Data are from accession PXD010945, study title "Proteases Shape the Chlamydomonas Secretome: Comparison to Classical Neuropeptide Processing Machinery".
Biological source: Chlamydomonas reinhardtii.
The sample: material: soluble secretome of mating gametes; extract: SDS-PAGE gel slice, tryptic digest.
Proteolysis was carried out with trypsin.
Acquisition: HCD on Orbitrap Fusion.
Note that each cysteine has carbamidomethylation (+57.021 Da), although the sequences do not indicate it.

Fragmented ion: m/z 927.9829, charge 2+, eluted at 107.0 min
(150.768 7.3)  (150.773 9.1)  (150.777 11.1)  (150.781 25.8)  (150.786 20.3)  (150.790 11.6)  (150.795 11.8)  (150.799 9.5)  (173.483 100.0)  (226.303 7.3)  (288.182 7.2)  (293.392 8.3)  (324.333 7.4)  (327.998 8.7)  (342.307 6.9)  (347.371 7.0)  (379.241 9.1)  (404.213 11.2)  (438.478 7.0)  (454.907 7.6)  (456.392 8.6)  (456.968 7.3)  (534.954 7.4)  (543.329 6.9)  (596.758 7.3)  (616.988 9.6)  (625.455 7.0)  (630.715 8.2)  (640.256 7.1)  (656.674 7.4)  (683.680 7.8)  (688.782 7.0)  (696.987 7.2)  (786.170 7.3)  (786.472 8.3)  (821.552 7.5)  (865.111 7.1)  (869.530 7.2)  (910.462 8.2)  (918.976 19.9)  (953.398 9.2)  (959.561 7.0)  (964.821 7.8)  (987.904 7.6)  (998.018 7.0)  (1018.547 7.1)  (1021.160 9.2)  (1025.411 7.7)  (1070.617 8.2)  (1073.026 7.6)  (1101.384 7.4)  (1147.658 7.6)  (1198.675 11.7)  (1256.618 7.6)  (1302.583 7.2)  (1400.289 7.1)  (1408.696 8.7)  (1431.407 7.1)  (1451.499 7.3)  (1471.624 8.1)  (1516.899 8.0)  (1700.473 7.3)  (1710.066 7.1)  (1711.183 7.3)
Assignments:
404.213  y4
640.256  b6-NH3
786.472  y8
918.976  precursor-H2O^2
953.398  b9-NH3
1070.617  y11
1198.675  y12
Ranked matches:
1) QEGDNIQNAVLGVIAEGK	possible, 60%
2) anything else	possible, 40%
Measured neutral mass: 1853.951 Da